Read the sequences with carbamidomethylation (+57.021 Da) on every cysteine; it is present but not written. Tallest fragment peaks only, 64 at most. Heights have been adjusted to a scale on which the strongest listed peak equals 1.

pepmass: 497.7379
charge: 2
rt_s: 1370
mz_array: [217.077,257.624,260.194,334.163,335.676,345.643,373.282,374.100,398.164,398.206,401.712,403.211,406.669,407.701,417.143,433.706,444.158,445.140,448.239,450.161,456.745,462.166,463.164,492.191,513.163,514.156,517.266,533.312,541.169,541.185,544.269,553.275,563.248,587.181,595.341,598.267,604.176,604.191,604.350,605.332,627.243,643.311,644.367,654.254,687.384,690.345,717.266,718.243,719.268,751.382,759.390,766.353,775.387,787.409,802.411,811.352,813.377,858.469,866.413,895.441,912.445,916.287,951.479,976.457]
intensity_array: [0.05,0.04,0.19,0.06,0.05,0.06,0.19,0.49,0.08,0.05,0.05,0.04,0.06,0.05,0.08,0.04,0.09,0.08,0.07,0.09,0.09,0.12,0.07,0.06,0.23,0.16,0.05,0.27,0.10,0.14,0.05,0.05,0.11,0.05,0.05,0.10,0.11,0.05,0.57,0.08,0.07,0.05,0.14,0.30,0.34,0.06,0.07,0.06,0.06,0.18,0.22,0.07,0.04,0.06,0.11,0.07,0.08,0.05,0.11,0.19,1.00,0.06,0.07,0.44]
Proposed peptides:
  QDM(ox)ACLLK: near certain
PTMs: oxidation on M3; Formula: C40H71N11O14S2; Monoisotopic mass: 993.4623 Da; Intensity explained: 36%; Backbone bonds with an ion: 6 of 7; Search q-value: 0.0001; Measured neutral mass: 993.461 Da; Order not shown by the fragments: L7-K8
Ion assignments: 260.19 y2 | 373.28 y3 | 533.31 y4 | 604.35 y5 | 751.38 y6 | 866.41 y7 | 433.71 y7++ | 462.17 b4 | 687.38 y6-CH4SO | 802.41 y7-CH4SO | 401.71 y7-CH4SO++ | 374.10 b3-NH3 | 444.16 b4-H2O | 445.14 b4-NH3 | 604.19 b5-H2O | 717.27 b6-H2O

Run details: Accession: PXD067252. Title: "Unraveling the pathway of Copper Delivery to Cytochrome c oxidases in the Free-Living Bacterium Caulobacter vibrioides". Taxonomy: Caulobacter vibrioides NA1000. Peptides were produced with trypsin as the protease. Spectrometer: timsTOF Pro.